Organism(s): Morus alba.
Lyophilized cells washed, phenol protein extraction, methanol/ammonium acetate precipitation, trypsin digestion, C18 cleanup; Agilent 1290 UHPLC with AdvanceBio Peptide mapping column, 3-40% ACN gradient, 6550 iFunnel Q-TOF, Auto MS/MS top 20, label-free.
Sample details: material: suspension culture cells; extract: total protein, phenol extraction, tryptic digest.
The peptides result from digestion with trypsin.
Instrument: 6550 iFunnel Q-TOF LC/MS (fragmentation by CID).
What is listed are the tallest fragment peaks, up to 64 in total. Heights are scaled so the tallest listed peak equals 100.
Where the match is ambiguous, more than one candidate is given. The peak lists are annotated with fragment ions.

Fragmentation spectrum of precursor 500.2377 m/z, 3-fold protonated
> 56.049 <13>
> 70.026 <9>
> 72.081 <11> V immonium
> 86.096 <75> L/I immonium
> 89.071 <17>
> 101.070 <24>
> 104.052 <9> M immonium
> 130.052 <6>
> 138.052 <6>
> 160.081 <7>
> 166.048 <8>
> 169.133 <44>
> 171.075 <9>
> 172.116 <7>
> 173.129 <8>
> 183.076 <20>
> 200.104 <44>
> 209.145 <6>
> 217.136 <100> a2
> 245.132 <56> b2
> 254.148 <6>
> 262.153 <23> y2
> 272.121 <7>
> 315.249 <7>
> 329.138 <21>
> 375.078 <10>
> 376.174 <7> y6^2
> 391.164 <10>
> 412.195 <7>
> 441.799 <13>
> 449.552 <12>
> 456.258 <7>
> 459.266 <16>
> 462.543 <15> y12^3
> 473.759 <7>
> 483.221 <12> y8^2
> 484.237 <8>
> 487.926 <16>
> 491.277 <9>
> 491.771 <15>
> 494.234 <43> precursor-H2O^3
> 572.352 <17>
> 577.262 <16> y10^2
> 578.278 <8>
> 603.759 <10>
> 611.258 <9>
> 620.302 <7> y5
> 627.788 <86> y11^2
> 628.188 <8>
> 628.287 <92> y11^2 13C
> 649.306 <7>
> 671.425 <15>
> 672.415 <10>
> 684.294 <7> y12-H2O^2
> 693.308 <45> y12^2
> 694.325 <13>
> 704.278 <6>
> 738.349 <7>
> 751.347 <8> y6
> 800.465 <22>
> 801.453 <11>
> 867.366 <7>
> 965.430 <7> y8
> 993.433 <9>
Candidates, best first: {"IMTSTVDMKDDSR": "99%"}
PTMs: none
Calculated monoisotopic mass: 1497.6803 Da
Error: +7.3 ppm
Explained intensity: 53%
Backbone bonds with an ion: 7 of 12
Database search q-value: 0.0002
Source protein: DNA/RNA-binding protein Alba-like domain-containing protein (L484_022390, W9QSY7)
Protein positions: 80-92
Observed mass: 1497.691 Da
Residues the ladder does not order: S4-T5, V6-D7, K9-D11, S12-R13
Another precursor seems to contribute: AQEVLGQVR/2 at m/z 500.28, with b2 200.104, y4 459.266, y5 572.352, y6 671.425, y7 800.465